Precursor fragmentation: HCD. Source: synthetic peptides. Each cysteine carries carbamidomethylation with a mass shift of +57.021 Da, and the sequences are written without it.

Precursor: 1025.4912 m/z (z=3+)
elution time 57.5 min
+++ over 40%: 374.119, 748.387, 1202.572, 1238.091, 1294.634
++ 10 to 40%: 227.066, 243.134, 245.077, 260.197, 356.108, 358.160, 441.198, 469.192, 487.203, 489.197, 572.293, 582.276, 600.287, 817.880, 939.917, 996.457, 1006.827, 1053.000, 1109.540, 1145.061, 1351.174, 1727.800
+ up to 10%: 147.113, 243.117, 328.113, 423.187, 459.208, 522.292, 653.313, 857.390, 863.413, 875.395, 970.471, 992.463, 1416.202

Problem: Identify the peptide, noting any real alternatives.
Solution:
1) EDELLADALLLEDERDELEDPEFDIK	very strong

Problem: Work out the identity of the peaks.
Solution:
y1: 147.113
y2: 260.197
y4: 522.292
y6: 748.387
y7: 863.413
y8: 992.463
y13^2+: 817.880
y14^2+: 875.395
y15^2+: 939.917
y16^2+: 996.457
y17^2+: 1053.000
y18^2+: 1109.540
y19^2+: 1145.061
y20^2+: 1202.572
y21^2+: 1238.091
y22^2+: 1294.634
y23^2+: 1351.174
b2: 245.077
b3: 374.119
b4: 487.203
b5: 600.287
b8: 857.390
b9: 970.471
b2-H2O: 227.066
b3-H2O: 356.108
b4-H2O: 469.192
b5-H2O: 582.276
b6-H2O: 653.313
a4: 459.208
a5: 572.293
internal EL: 243.134
internal DEL: 358.160
internal DPEF: 489.197